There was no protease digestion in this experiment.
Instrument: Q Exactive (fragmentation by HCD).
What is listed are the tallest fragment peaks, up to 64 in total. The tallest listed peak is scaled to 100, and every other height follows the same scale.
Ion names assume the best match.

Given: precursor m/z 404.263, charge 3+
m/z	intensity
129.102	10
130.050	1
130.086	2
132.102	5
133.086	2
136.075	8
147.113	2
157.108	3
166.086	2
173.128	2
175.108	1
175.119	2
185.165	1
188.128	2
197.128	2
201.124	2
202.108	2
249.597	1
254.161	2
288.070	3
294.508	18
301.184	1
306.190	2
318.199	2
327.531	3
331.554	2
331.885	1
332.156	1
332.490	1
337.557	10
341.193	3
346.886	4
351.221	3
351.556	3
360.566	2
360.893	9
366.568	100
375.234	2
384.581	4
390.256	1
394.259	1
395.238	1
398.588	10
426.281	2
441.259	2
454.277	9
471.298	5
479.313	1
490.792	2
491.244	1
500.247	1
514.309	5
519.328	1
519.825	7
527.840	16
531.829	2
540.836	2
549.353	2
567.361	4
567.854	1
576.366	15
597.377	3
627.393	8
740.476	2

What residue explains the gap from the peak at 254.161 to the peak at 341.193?
That is a gap of 87.032, so it matches serine (S) (residue mass 87.032).

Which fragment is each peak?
{"y9++": 527.840, "p-NH3+++": 398.588, "b4": 454.277, "y5-NH3": 627.393, "y1": 132.102, "y4-NH3": 514.309, "b5": 567.361, "b3": 341.193, "b5-H2O": 549.353, "y2-H2O": 201.124, "b9-NH3++": 531.829, "y6-NH3": 740.476, "y3": 375.234, "a4": 426.281, "b2": 254.161, "y8++": 479.313, "y9-NH3++": 519.328}

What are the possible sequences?
RPSLLLRRSL
Estimated probability: 99%

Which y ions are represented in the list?
y1, y3, y8 and y9.